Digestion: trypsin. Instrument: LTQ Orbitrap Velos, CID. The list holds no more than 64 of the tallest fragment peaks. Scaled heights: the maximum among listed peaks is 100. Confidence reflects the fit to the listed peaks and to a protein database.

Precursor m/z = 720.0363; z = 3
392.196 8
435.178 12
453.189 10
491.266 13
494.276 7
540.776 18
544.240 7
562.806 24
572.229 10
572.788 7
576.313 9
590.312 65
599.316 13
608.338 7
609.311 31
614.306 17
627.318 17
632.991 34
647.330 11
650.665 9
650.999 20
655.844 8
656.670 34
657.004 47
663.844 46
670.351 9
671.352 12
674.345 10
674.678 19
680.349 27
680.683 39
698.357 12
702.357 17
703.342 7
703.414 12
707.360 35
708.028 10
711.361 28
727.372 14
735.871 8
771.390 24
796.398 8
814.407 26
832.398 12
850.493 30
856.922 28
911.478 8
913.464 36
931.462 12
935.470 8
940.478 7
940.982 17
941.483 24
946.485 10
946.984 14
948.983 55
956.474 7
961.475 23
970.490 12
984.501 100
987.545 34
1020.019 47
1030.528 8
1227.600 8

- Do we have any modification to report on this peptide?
  No, nothing to report.

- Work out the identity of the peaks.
  - b11++, 540.78
- b12++ +V, 590.31
- b13++ +F, 663.84
- b14++ +S, 707.36
- b15++ +G, 735.87
- b16++ +A, 771.39
- b18++ +GN, 856.92
- b19++ +I, 913.46
- b20++ +A, 948.98
- b21++ +A, 984.50
- b22++ +A, 1020.02
- y7-H2O+, 599.32
- y8-H2O+, 670.35
- y9-H2O+, 727.37
- y10-H2O+, 814.41
- y11-H2O+, 961.48
- b14-H2O++, 698.36
- b20-NH3++, 940.48

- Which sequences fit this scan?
  TKEQASHLGGAVFSGAGNIAAAT
How sure: 99%
Not ruled out: none